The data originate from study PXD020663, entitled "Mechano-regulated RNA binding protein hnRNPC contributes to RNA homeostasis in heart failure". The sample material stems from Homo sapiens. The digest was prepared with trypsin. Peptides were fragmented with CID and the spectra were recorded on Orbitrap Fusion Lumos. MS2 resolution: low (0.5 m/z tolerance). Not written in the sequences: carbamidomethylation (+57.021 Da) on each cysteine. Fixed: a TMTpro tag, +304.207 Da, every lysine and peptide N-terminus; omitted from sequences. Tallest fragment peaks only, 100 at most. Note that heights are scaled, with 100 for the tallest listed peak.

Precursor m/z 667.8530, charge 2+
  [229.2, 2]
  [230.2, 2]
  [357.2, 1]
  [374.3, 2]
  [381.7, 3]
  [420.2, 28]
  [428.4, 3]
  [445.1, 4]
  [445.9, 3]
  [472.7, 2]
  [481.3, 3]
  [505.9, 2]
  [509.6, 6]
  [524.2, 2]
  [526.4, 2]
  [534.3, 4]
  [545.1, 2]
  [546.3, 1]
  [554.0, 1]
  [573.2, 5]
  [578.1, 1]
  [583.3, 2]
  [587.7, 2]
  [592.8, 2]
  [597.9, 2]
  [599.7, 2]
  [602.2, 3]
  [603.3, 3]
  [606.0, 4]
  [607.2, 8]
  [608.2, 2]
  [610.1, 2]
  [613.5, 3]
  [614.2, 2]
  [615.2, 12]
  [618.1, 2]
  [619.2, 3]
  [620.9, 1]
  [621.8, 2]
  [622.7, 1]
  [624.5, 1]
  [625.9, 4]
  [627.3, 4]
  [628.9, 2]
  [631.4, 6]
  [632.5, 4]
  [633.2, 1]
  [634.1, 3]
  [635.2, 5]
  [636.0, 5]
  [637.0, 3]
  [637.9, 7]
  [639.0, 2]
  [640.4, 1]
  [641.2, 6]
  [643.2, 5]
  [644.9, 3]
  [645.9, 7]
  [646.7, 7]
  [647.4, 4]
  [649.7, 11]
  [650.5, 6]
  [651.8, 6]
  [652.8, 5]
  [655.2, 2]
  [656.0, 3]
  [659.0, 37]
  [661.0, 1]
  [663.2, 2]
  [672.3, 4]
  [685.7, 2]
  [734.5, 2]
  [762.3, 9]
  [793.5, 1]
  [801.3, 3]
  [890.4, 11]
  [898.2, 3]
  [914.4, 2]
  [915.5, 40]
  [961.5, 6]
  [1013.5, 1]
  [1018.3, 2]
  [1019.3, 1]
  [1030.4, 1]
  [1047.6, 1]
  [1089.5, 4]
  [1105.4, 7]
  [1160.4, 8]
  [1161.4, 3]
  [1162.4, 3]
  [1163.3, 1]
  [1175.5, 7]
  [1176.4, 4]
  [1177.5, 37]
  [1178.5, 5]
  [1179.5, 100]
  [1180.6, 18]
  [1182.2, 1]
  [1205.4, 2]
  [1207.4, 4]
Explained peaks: 374.3: y4, 420.2: b1, 534.3: b2, 573.2: y6, 659.0: precursor-H2O^2, 663.2: b3, 672.3: y7, 762.3: b4, 801.3: y8, 890.4: b5, 915.5: y9, 961.5: b6, 1089.5: b8, 1160.4: b9, 1161.4: b9+i
Best match: DNEVQAGAAR - 99%
Share of listed intensity explained: 28%
Taxon: Homo sapiens
Specificity: one end was not made by the enzyme
Residues the ladder does not order: G7-A8